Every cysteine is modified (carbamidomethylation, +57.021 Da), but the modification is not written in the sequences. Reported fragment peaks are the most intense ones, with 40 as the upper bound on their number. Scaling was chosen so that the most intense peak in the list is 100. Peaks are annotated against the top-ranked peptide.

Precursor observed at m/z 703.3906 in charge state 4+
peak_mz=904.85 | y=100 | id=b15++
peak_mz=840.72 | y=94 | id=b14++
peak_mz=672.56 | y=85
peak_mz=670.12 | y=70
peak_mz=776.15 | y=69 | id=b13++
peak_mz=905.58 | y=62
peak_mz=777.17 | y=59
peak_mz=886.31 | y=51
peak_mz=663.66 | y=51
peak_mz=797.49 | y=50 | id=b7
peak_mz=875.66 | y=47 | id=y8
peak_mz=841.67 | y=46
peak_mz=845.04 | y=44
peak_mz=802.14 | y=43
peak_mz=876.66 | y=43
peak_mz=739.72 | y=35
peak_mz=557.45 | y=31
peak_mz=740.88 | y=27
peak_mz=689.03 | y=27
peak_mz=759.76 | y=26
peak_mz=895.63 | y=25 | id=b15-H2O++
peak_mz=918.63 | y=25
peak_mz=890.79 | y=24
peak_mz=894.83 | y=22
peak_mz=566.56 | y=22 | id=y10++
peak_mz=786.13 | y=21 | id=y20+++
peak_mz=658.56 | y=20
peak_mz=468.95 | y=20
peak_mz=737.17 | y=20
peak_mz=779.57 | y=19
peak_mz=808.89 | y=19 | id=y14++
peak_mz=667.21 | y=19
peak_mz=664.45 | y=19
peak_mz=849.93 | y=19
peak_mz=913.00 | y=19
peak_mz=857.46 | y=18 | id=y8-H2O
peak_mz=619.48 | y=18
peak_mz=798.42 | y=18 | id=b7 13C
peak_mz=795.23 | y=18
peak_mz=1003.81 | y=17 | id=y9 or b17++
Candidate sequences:
1. RPSDVLEIREILEEQKANISVFPK	fairly confident, 90%
PTMs: none
Molecular formula: C125H208N34O39
Intensity explained: 34%
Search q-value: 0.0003
Protein match: Pyruvate kinase (pyk, Q99TG5)
Location: 196-219
Precursor neutral mass: 2809.533 Da

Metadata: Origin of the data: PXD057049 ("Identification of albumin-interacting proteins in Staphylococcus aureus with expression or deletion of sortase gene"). Sample: Staphylococcus aureus. Sample details: genotype: srtA deletion; treatment: albumin bait; extract: albumin pull-down. For digestion, trypsin was used. Instrument: LTQ Orbitrap Elite, CID. Expect fragment mass errors of up to 0.5 m/z.